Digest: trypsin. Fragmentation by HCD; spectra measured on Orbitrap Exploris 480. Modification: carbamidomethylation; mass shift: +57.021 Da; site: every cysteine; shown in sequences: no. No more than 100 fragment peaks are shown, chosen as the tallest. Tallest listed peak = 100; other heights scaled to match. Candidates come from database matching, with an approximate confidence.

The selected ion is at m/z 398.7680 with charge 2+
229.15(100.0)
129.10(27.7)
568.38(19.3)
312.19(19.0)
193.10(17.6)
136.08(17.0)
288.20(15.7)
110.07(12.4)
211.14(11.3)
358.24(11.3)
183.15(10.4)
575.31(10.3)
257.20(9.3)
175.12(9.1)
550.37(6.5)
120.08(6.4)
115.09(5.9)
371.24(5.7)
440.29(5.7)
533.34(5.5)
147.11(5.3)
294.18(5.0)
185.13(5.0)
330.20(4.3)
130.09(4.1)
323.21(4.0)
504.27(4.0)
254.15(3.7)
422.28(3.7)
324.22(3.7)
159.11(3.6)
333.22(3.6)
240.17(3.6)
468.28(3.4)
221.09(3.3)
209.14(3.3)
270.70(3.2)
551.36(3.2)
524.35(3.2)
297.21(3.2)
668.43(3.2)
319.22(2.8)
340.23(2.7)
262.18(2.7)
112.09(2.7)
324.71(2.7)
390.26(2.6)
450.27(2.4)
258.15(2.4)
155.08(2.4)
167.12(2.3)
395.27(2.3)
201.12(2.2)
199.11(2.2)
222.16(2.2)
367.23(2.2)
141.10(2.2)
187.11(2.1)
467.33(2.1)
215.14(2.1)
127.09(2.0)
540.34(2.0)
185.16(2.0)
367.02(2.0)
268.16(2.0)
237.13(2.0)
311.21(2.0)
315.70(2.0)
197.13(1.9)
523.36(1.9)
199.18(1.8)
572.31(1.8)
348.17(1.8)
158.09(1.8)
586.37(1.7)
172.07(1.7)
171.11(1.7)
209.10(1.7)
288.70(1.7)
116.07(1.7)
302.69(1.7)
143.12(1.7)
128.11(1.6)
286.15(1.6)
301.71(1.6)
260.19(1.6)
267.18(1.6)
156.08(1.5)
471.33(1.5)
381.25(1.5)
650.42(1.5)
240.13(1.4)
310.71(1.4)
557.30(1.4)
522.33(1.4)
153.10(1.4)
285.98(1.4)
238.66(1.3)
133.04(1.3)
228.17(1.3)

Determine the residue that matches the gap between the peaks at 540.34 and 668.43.
The gap is 128.09, which matches lysine (K), residue mass 128.09.

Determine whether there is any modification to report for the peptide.
None to report.

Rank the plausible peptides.
KKPLTPL
P(correct): 95%

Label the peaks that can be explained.
229.15,y2
330.20,y3
540.34,y5
668.43,y6
257.20,b2
467.33,b4
568.38,b5
333.22,b6++
211.14,y2-H2O
312.19,y3-H2O
522.33,y5-H2O
650.42,y6-H2O
240.17,b2-NH3
550.37,b5-H2O
551.36,b5-NH3
324.22,b6-H2O++
324.71,b6-NH3++
390.26,precursor-NH3++
440.29,KPLT internal

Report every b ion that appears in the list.
b2, b4, b5 and b6.

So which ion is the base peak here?
m/z 229.15, ion y2, the last 2 residues (PL), charge 1+.

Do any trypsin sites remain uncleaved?
The number of missed sites is 1: after K1.